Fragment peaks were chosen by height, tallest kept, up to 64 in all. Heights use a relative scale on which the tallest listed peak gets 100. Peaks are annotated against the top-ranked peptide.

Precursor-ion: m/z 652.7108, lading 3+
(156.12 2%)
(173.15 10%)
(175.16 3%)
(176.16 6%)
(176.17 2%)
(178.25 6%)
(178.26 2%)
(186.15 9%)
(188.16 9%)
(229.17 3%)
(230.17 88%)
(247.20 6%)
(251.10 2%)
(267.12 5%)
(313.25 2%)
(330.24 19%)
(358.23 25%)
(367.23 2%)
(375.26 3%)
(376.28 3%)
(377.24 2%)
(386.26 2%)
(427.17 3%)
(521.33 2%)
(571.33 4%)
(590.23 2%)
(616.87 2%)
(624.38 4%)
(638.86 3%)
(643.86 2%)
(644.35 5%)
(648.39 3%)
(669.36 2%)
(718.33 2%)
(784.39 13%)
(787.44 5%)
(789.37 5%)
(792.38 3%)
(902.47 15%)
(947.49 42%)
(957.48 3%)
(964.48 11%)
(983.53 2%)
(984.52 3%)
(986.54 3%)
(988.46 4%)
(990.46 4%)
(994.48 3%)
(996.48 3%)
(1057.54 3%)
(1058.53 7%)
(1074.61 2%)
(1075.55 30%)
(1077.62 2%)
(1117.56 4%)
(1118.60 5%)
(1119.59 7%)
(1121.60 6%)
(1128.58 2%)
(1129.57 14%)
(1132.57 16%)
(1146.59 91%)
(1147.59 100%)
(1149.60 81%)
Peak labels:
y1 +K[TMT6plex]	376.28
y5	648.39
b1 +[TMT6plex]-H	367.23
intact tag	230.17
Leading candidate: [TMT6plex]-HPTVGNNVFIGSGAK[TMT6plex]
Confidence: 0.50
Lower-ranked matches: none found

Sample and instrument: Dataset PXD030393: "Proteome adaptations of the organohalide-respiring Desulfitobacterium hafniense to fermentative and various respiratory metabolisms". The origin of the sample is Desulfitobacterium hafniense DCB-2. Recorded for this sample: strain: DCB-2; material: cells; extract: OFF-Gel peptide fraction; fraction: 12. The enzyme used for digestion was trypsin. Fragmentation was carried out by HCD, with Orbitrap Fusion Lumos as the instrument.